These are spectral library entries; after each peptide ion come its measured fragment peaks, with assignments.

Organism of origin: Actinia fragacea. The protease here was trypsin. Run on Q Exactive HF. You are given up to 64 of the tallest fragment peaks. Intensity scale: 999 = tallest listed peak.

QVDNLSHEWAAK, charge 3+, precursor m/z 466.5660
101.071 112 a1
102.055 78 imm. E
110.071 375 imm. H
120.080 126
129.102 513 y1-H2O
130.065 109
130.086 323 y1-NH3
133.042 72
136.075 270
142.122 133
143.117 69
147.112 453 y1
155.117 110
157.133 196
159.091 130 imm. W
175.118 129
182.128 125
183.112 999
185.128 153
187.143 228
200.138 258 a2
201.122 237 y2-NH3
210.029 89
211.107 140 b2-NH3
215.138 124
217.081 100
218.149 193 y2
229.117 91
230.076 194
278.112 110
289.185 107 y3
330.164 127
354.139 91 int(SHE)
371.185 154 y6++
376.193 118
388.686 70 b7-H2O++
414.702 159 y7++
428.223 106
439.187 103 b4-H2O
453.210 115 b8-H2O++
460.559 183 precursor-H2O+++
475.264 144 y4
478.746 101
482.232 75
490.276 78
513.250 276
546.246 93 b9-H2O++
552.274 77 b5-H2O
577.263 117 y10-NH3++
581.303 132
581.763 79 b10-H2O++
585.776 142 y10++
604.308 168 y5
618.333 155
621.294 82
626.334 244
639.304 88 b6-H2O
741.362 181 y6
747.378 275
754.390 184
818.414 174
828.394 231 y7
855.440 241
956.487 187
Confidence: high

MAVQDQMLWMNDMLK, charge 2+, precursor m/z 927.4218
101.071 139 imm. Q
104.053 175 imm. M
120.080 248
133.060 115
136.075 213
147.112 148 y1
171.112 116
175.089 268 a2
185.164 138
199.107 129
203.084 784 b2
210.792 259
213.158 268
215.138 109
227.101 227
228.133 249
244.092 180
260.195 100 y2
298.138 540
302.152 211 b3
314.205 157
319.178 109
322.186 132
343.159 102 int(VQD)
355.123 69
361.117 110 int(MND)
372.149 115 int(QDQ)
375.131 67 int(DQM)
383.226 127
399.184 105
411.222 118
486.163 96
506.262 113 y4
545.236 86 b5
547.193 137 int(WMND)
548.277 149
620.305 240 y5
662.321 99
673.294 77 b6
749.351 244
751.342 486 y6
754.380 79
754.874 89
755.376 112
755.877 117
770.406 137
770.909 165
821.434 81
862.436 107
881.325 71
937.422 616 y7
1011.545 113
1050.503 426 y8
1072.572 621
1129.594 999
1181.545 333 y9
1242.681 318
1292.571 149 y10-NH3
1309.596 166 y10
1313.717 195
1424.629 520 y11
1535.661 98 y12-NH3
1539.804 322
1552.689 159 y12
Confidence: high

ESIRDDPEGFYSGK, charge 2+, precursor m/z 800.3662
101.071 108
110.072 94
111.656 79
120.081 310 imm. F
124.440 85
126.055 125
129.102 472 y1-H2O
130.086 146 y1-NH3
133.043 108
136.075 545 imm. Y
138.055 102
147.113 337 y1
152.056 79
157.133 128
183.150 84
185.092 94
185.128 341
186.123 132 y2-H2O
202.192 82
204.134 402 y2
205.379 85
210.784 132
210.797 215
225.098 296
226.119 77
240.097 87
260.160 97
291.165 466 y3
293.113 121
322.220 88
354.141 247
409.218 84
454.228 303 y4
496.276 99
601.294 78 b5
658.317 221 y6
687.854 76
699.309 94
707.833 104
716.319 999 b6
738.327 236
782.359 116
791.359 335 precursor-H2O++
791.859 368 precursor-NH3++
855.387 167
884.411 691 y8
906.443 113
907.444 134
942.412 183 b8
984.499 140
999.433 341 b9
1118.506 189 a10
1146.505 453 b10
1169.540 105
1210.571 107
1245.685 190
1281.571 142 a11
1309.564 185 b11
1343.612 105
1374.722 128
1396.599 207 b12
1414.653 166
1453.618 162 b13
1471.619 109
Confidence: high

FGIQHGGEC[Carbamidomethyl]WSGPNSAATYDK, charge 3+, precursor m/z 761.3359
110.072 132 imm. H
120.081 308 imm. F
127.087 83 int(GP-CO)
129.102 222 y1-H2O
130.065 878
130.086 80 y1-NH3
132.081 95
133.043 217 imm. C(cam)
136.076 95 imm. Y
147.112 233 y1
155.082 95 int(GP)
159.091 999 imm. W
171.112 77 int(GI)
175.119 83
187.108 165
210.374 176
212.103 168 int(PN)
262.139 291 y2
288.202 219
375.078 162
383.228 209
388.218 251
422.208 69
425.203 217 y3
432.100 420
475.218 114 y9-NH3++
483.729 391 y9++
493.709 82 b9++
503.238 79 y10-H2O++
503.728 96 y10-NH3++
512.240 95 y10++
526.251 316 y4
572.753 202
583.296 128 b5
597.288 285 y5
668.325 284 y6
674.328 235
697.339 72 b7
717.353 139
755.356 389 y7
826.385 238 b8
839.348 76
844.411 158
869.398 275 y8
885.439 74
895.404 145
915.451 127
958.422 82 a9
966.451 473 y9
976.451 224
977.449 244
986.404 423 b9
1023.472 688 y10
1068.467 85
1110.506 462 y11
1112.450 149
1130.464 95
1144.500 86 a10
1172.493 91 b10
1220.587 78
1241.510 114 b11-H2O
1259.517 83 b11
1298.536 93 b12-H2O
1316.541 124 b12
Confidence: high